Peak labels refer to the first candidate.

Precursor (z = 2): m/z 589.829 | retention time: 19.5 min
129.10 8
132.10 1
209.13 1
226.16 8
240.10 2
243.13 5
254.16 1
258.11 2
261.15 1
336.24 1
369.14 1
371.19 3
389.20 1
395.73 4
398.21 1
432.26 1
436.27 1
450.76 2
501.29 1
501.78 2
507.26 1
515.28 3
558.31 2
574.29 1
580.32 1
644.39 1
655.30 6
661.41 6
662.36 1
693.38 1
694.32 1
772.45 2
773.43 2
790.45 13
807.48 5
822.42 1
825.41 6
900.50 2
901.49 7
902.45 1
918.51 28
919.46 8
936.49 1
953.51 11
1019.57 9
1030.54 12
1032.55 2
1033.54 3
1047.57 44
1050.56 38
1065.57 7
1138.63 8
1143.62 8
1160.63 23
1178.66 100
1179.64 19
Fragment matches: 132.10 y1; 261.15 y2; 389.20 y3; 655.30 y5; 825.41 y7; 953.51 y8; 1050.56 y9; 226.16 b2; 661.41 b6; 790.45 b7; 395.73 b7^2; 918.51 b8; 1047.57 b9; 243.13 y2-18; 371.19 y3-18; 936.49 y8-17; 1032.55 y9-18; 1033.54 y9-17; 209.13 b2-17; 336.24 b3-18; 644.39 b6-17; 772.45 b7-18; 773.43 b7-17; 900.50 b8-18; 901.49 b8-17; 450.76 b8-18^2; 1030.54 b9-17; 515.28 b9-18^2; 1178.66 parent; 240.10 internal EQ-18; 258.11 internal EQ; 436.27 internal KGIH; 662.36 internal PKGIHE
Peptide call: KPKGIHEQEL
Conf.: very strong, 99%
Other contenders: nothing close
Formula: C52H87N15O16
Theoretical neutral mass: 1177.6455 Da
Intensity explained: 74%
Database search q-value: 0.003
Source protein: Histone-lysine N-methyltransferase 2C (KMT2C, Q8NEZ4)
Protein's organism: Homo sapiens
Precursor neutral mass: 1177.643 Da
Stretches of unproven order: G4-I5

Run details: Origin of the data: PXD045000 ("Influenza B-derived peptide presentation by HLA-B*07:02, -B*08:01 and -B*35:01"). Taxon: Homo sapiens. Digestion protocol: none (no protease). The mass spectrometer was Q Exactive.